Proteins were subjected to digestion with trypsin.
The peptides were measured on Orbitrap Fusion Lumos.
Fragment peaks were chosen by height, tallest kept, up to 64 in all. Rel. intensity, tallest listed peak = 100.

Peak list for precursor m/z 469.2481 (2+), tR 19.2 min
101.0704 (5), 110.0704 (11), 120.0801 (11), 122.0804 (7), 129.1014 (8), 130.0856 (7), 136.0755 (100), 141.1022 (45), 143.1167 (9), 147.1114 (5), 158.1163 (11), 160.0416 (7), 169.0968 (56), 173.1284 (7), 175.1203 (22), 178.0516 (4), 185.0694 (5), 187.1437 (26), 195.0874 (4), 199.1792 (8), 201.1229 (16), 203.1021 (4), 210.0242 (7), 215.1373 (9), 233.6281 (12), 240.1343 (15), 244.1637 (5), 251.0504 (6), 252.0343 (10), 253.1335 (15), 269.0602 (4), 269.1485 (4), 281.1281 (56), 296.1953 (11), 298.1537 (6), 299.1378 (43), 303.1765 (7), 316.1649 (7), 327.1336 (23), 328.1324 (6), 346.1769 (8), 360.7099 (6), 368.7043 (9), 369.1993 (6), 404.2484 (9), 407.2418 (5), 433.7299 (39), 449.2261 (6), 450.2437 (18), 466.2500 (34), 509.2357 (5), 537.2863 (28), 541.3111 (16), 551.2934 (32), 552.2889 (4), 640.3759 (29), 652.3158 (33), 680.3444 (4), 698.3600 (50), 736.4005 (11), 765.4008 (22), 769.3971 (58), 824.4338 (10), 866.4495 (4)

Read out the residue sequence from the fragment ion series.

At charge 2+, a precursor m/z of 469.2481 gives a neutral mass of 936.482 Da.

y-ion ladder, read starting at the C-terminus, from H2O plus a proton (19.018):
y1 175.1203: +156.1025 = R
y(n) 303.1765: +128.0562 = maybe Q, or A + G; order not shown
y(n) 450.2437: +147.0672 = F
y(n) 551.2934: +101.0497 = T
y(n) 698.3600: +147.0666 = F
y(n) 769.3971: +71.0371 = A
y(n) 866.4495: +97.0524 = P
MH+ - last y ion: 71.04 = A

Here is the b series, read from the N-terminus and starting from a proton (1.007):
b2 169.0968: +168.0895 = maybe A + P; order not shown
b3 240.1343: +71.0375 = A

From these steps alone: APAFTF<gap 128.0562>R.

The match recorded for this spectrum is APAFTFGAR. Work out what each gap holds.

The gap of 128.0562 is GA, calculated 128.059.
Its calculated mass is 936.482 Da, and the precursor gives 936.482.

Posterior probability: 0.99
Labelled peaks: 120.0801 imm(F), 141.1022 a2, 169.0968 b2, 175.1203 y1, 240.1343 b3, 303.1765 y3, 316.1649 internal PAF, 433.7299 y8++, 450.2437 y4, 551.2934 y5, 680.3444 y6-H2O, 698.3600 y6, 769.3971 y7, 866.4495 y8